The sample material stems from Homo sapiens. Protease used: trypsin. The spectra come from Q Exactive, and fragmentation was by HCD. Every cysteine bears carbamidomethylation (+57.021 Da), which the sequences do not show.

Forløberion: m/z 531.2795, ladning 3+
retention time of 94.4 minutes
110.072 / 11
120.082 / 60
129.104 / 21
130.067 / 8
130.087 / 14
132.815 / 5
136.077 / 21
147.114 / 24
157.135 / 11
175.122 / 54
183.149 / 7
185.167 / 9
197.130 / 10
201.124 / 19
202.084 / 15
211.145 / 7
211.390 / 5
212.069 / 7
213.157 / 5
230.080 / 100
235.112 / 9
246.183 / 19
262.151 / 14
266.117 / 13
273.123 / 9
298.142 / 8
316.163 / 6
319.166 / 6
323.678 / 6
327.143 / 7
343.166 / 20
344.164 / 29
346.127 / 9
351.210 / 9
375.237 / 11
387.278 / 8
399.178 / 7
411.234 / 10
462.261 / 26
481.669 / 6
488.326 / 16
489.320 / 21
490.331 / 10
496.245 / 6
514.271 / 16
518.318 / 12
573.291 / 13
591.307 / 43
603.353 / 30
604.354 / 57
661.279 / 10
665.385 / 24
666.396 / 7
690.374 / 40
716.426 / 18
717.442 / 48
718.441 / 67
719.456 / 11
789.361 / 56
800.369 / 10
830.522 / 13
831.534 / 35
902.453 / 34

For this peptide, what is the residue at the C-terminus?
K, that is, lysine.

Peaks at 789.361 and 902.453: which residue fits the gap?
Measured gap 113.092 versus residue mass 113.084: a match to leucine or isoleucine (L/I).

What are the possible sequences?
KPDWFDIVESEVK (prob. 99%)

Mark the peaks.
147.114 is y1, 246.183 is y2, 462.261 is y4, 591.307 is y5, 690.374 is y6, 789.361 is b6, 902.453 is b7, 129.104 is y1-H2O, 130.087 is y1-NH3, 573.291 is y5-H2O, 346.127 is internal ESE, 120.082 is imm. F

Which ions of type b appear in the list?
b6 and b7.